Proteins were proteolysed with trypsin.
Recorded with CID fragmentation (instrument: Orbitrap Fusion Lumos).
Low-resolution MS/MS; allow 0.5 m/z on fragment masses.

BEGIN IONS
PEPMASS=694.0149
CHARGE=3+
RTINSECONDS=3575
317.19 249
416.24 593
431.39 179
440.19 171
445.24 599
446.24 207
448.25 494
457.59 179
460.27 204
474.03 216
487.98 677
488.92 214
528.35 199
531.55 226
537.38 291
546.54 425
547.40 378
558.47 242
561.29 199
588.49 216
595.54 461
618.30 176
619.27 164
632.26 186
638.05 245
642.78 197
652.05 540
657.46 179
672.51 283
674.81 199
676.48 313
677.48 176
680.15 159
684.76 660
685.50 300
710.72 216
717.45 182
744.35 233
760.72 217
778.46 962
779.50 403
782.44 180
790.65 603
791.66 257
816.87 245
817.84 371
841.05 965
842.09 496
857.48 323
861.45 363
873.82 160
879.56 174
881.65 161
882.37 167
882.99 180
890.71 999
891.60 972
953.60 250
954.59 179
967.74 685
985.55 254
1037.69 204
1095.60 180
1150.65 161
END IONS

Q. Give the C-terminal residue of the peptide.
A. Lysine [K].

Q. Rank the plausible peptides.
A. REEISEIGAGM[Oxidation]IC[Carbamidomethyl]AVMGLK, 0.99

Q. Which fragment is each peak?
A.
317.19	y3
448.25	y4
528.35	b4
547.40	y5
595.54	b11²⁺
618.30	y6
652.05	b12²⁺
744.35	b6
778.46	y7
779.50	y7+i
816.87	b15²⁺
857.48	b7
882.37	b16²⁺
967.74	b18²⁺
985.55	b9
1095.60	y10

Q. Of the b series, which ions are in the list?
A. b4, b6, b7, b9, b11, b12, b15, b16 and b18.